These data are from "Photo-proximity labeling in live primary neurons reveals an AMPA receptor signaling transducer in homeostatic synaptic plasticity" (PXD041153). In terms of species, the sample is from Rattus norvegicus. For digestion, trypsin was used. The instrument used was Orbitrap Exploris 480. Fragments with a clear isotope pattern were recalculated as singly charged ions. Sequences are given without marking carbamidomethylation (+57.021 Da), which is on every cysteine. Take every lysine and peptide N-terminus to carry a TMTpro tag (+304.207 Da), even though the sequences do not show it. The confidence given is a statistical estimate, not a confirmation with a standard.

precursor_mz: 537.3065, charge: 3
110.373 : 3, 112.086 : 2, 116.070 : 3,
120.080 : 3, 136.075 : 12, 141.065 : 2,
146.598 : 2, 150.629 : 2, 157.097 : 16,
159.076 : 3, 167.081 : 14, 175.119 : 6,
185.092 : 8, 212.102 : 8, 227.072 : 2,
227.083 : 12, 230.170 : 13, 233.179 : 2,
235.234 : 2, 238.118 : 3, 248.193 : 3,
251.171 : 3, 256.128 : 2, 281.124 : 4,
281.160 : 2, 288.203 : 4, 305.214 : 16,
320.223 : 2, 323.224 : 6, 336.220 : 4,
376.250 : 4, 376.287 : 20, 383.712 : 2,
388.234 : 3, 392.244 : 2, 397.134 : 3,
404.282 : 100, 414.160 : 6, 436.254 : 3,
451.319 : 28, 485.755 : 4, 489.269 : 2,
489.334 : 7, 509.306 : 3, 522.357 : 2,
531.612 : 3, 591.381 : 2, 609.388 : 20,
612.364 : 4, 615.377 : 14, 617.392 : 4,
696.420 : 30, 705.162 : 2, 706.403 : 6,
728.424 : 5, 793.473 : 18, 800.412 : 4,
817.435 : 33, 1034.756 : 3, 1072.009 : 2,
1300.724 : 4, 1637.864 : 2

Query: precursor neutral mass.
The m/z less the proton mass (1.00728), all multiplied by 3, is 1608.898 Da.

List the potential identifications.
VPNSDPSASK, 0.98

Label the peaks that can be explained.
451.32 -> y1, 609.39 -> y3, 696.42 -> y4, 793.47 -> y5, 404.28 -> b1, 615.38 -> b3, 817.44 -> b5, 591.38 -> y3-H2O, 388.23 -> y5-H2O²⁺, 489.27 -> y7-H2O²⁺, 800.41 -> b5-NH3, 376.29 -> a1, 141.07 -> int. SA-H2O, 157.10 -> int. PS-CO, 159.08 -> int. SA, 167.08 -> int. PS-H2O, 185.09 -> int. PS, 212.10 -> int. PN, 238.12 -> int. PSA-H2O, 256.13 -> int. PSA, 414.16 -> int. PNSD, 305.21 -> whole tag